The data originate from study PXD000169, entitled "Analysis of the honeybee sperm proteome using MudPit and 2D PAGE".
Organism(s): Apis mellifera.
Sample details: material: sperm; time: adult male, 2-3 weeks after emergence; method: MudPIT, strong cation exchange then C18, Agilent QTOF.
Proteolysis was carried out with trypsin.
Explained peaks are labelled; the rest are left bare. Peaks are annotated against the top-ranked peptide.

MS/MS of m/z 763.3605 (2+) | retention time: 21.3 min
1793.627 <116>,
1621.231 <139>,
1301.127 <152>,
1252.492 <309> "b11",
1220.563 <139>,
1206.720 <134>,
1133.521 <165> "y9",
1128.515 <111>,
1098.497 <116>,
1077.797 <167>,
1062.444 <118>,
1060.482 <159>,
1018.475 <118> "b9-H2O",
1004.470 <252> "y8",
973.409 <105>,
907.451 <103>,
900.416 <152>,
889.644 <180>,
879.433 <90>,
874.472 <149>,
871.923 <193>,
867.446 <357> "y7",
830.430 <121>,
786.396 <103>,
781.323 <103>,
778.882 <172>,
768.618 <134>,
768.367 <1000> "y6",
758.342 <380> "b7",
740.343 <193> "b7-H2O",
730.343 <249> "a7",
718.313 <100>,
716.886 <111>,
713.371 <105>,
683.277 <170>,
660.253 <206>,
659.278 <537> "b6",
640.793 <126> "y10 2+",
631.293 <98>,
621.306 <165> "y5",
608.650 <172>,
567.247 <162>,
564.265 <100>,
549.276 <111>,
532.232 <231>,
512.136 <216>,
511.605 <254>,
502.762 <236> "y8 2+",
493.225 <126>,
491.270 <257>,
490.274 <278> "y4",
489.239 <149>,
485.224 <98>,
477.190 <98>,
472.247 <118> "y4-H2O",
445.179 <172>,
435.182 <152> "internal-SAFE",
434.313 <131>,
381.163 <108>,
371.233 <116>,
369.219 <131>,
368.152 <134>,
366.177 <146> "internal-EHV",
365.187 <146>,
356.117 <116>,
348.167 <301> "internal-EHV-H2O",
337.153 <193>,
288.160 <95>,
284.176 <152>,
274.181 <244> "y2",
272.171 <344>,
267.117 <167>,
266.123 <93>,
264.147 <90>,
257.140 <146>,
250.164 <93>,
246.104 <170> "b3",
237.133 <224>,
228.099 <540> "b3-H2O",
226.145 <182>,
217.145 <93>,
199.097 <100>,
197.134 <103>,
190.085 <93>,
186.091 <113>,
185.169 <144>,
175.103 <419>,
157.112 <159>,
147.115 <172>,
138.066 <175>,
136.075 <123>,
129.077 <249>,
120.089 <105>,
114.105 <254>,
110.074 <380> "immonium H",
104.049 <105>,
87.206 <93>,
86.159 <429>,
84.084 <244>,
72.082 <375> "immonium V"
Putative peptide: SSAFEHVFMSEVR (firm)
Precursor error: +2.2 ppm
Explained intensity: 37%
From protein: LOW QUALITY PROTEIN: chromatin modification-related protein eaf-1 (LOC102655712, A0A7M7MPQ5)
Location: 1126-1138
Precursor neutral mass: 1524.706 Da
Cleavage: one end was not made by the enzyme